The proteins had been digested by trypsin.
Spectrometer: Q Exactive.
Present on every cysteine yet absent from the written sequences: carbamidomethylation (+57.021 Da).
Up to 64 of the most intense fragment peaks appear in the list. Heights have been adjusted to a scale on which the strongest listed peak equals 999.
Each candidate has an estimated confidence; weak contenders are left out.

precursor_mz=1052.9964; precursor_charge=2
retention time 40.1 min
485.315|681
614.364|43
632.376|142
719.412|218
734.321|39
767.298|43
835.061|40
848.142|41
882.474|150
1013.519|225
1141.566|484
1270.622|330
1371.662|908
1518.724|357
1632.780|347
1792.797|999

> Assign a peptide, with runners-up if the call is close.
NVVCNFTEGAMYSFPQIK (confidence 0.99)

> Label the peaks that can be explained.
- y4+, 485.315
- y5+, 632.376
- y6+, 719.412
- b6+, 734.321
- y7+, 882.474
- y8+, 1013.519
- y10+, 1141.566
- y11+, 1270.622
- y12+, 1371.662
- y13+, 1518.724
- y14+, 1632.780
- y15+, 1792.797

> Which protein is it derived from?
Glutamate--glyoxylate aminotransferase 2 (GGAT2, Q9S7E9), residues 379 to 396 (shared; other genes: 2).